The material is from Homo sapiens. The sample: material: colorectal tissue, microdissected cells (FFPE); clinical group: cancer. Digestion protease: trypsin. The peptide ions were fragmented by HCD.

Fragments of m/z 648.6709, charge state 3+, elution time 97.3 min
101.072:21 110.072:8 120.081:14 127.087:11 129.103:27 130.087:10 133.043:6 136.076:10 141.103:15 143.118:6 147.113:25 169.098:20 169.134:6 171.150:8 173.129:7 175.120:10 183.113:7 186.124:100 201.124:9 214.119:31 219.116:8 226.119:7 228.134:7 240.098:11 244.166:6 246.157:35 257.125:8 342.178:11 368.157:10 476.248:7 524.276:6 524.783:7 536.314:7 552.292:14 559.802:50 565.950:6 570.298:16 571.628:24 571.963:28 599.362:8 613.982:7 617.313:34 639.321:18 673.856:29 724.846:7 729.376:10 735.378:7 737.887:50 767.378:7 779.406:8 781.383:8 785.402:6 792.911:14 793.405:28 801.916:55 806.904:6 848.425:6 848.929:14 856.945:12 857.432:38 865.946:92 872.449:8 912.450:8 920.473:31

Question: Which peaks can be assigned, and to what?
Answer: {"y1": 175.120, "y2": 246.157, "y4": 476.248, "y10++": 559.802, "y11++": 617.313, "y12++": 673.856, "y13++": 737.887, "y14++": 801.916, "y15++": 865.946, "b2": 214.119, "b3": 342.178, "b14++": 785.402, "y13-NH3++": 729.376, "y14-H2O++": 792.911, "y14-NH3++": 793.405, "y15-H2O++": 856.945, "y15-NH3++": 857.432, "a2": 186.124, "internal VQ": 228.134, "internal QQ": 257.125, "imm Q": 101.072}

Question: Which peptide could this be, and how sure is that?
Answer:
1) NVQQQLDATSRNITEAR, confident

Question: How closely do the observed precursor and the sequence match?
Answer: Taking 648.6680 as the calculated m/z, the error equals +4.5 ppm.

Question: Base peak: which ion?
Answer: That peak, m/z 186.124, is a2: the first 2 residues (NV), charge 1+, minus CO.

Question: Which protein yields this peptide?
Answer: TIMELESS-interacting protein (TIPIN, Q9BVW5), residues 285 to 301.